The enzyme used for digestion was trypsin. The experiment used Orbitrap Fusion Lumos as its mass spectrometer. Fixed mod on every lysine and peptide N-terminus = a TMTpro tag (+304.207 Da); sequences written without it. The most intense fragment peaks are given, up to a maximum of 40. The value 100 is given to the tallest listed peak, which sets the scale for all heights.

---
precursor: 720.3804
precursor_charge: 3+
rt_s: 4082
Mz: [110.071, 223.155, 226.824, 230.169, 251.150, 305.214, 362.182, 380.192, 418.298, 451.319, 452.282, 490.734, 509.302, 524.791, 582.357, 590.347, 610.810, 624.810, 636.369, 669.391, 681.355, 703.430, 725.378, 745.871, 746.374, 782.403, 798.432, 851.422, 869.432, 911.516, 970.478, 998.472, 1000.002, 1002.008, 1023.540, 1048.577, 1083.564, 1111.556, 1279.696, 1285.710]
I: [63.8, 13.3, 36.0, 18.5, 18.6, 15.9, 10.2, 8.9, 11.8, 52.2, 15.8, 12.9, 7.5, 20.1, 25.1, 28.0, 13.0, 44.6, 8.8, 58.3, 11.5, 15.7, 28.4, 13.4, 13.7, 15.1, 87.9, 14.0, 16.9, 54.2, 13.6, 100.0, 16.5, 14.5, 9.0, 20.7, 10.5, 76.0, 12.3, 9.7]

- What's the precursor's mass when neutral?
  It is 2158.119 Da, since (m/z − 1.00728) × 3 gives that value.

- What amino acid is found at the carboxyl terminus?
  The residue is lysine (K).

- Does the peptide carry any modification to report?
  None.

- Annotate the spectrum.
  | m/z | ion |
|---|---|
| 998.472 | b7 |
| 798.432 | y4 |
| 1111.556 | b8 |
| 110.071 | Imm-H |
| 669.391 | y3 |
| 911.516 | y5 |
| 451.319 | y1 |
| 624.810 | b9(2+) |
| 725.378 | b4 |
| 582.357 | y2 |
| 1048.577 | y6 |
| 524.791 | y6(2+) |
| 251.150 | internal-IH |
| 869.432 | b6 |
| 305.214 | cleaved tag |
| 452.282 | b1 |
| 782.403 | b5 |
| 851.422 | b6-18 |
| 746.374 | b11(2+) 13C |
| 970.478 | a7 |
| 745.871 | b11(2+) |
| 223.155 | internal-IH-28 |
| 681.355 | b10(2+) |
| 1083.564 | a8 |
| 362.182 | internal-EIH-18 |
| 380.192 | internal-EIH |
| 509.302 | b2 |

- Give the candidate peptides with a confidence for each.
  1. FGTDGSEIHLESMK (very high)

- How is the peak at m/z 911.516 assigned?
  The peak at m/z 911.516 is assigned to y5, which represents the last 5 residues (LESMK), charge 1+.

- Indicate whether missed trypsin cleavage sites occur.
  None present.

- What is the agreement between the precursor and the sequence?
  The m/z should be 720.3815 in theory, so the error is -1.5 ppm.

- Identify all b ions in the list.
  b1, b2, b4, b5, b6, b7, b8, b9, b10 and b11.